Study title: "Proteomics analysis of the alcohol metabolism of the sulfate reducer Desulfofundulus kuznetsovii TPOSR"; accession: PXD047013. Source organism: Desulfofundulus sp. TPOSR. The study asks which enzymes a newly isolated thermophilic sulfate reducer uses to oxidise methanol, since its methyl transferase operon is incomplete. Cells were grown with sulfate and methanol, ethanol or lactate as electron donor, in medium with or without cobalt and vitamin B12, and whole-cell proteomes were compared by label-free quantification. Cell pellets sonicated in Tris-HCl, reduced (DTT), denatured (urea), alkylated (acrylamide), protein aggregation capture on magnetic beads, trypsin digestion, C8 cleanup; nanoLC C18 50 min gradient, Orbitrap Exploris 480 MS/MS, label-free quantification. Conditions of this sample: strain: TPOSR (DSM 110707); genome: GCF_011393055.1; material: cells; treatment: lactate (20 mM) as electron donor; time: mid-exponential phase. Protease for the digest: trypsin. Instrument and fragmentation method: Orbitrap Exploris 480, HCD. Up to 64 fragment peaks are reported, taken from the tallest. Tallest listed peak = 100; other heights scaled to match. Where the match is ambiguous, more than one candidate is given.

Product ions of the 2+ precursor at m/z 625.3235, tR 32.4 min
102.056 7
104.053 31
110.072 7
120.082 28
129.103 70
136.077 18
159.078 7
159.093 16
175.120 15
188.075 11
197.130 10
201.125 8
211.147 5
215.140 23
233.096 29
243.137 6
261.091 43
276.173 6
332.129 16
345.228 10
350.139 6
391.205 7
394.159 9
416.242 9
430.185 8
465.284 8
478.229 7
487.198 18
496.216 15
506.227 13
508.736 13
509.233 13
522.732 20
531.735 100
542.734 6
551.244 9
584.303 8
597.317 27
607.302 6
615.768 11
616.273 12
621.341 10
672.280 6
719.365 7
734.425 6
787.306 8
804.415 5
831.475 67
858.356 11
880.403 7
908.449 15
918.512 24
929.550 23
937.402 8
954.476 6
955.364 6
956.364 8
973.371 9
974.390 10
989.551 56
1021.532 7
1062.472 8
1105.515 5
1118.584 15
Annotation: nothing assigned
Rank 1: unknown
Observed mass: 1248.632 Da